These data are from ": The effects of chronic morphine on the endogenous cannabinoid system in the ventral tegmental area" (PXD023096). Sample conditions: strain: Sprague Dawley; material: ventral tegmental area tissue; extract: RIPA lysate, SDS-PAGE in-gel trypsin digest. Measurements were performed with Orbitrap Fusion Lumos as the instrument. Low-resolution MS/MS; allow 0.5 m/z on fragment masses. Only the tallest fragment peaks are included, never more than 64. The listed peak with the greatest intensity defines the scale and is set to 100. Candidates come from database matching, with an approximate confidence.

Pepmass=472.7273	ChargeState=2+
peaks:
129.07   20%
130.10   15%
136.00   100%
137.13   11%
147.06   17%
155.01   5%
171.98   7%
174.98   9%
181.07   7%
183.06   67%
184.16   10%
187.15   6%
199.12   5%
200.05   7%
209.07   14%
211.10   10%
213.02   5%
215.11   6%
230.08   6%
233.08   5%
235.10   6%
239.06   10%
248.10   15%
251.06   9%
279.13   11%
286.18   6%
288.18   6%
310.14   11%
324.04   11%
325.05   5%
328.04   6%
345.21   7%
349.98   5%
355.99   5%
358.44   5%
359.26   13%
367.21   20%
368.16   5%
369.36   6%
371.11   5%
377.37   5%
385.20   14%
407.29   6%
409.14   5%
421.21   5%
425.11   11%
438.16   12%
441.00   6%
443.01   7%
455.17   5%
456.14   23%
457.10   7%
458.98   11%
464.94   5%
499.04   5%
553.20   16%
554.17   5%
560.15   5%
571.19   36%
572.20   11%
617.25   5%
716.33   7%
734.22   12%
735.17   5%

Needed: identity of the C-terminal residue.
Lysine, written K.

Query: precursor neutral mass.
Evaluating 2 × (m/z − 1.00728) gives 943.440 Da.

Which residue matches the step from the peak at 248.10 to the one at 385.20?
The step is 137.10; histidine (H) has residue mass 137.06 and matches it.

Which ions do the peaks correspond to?
y1+	147.06
y2+	248.10
y3+	385.20
y4+	456.14
y5+	571.19
y6+	734.22
b2+	211.10
b5+	560.15
y1-H2O+	129.07
y2-H2O+	230.08
y4-H2O+	438.16
y5-H2O+	553.20
y6-H2O+	716.33
a2+	183.06
imm. Y	136.00
y4+ 13C	457.10
y5+ 13C	572.20
y6+ 13C	735.17

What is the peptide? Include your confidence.
(-17.03)-QVYDAHTK
Match confidence: 99%

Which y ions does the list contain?
y1, y2, y3, y4, y5 and y6.